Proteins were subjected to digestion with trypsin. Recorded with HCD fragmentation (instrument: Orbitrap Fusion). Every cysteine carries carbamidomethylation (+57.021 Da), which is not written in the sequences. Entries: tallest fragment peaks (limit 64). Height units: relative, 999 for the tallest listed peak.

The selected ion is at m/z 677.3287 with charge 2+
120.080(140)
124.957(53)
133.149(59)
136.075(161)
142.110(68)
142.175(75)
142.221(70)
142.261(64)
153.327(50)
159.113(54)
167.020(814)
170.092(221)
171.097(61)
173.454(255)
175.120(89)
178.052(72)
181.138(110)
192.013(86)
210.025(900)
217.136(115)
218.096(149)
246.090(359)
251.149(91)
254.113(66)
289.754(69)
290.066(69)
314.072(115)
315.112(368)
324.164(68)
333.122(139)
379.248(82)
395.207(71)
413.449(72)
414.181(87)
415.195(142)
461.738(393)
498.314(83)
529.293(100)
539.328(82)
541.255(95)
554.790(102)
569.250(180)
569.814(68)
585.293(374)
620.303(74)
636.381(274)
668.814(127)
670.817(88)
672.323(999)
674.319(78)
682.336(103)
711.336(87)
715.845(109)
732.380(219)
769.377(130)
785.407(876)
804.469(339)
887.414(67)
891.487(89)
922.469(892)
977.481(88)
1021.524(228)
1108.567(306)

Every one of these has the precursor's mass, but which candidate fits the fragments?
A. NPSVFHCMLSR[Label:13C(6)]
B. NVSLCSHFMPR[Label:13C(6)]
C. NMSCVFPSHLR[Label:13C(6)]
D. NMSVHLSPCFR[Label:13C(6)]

Answer: D
Matched b and y ions stand at 4 for A, 2 for B, 7 for C and 15 for D.

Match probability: 0.99
Peak annotations: 181.138 (y1), 585.293 (y4), 672.323 (y5), 785.407 (y6), 922.469 (y7), 461.738 (y7++), 1021.524 (y8), 1108.567 (y9), 554.790 (y9++), 620.303 (y10++), 246.090 (b2), 333.122 (b3), 569.250 (b5), 682.336 (b6), 769.377 (b7), 315.112 (b3-H2O), 414.181 (b4-H2O), 218.096 (a2), 541.255 (a5), 668.814 (precursor-NH3++), 251.149 (internal-HL), 324.164 (internal-SVH), 120.080 (imm. F)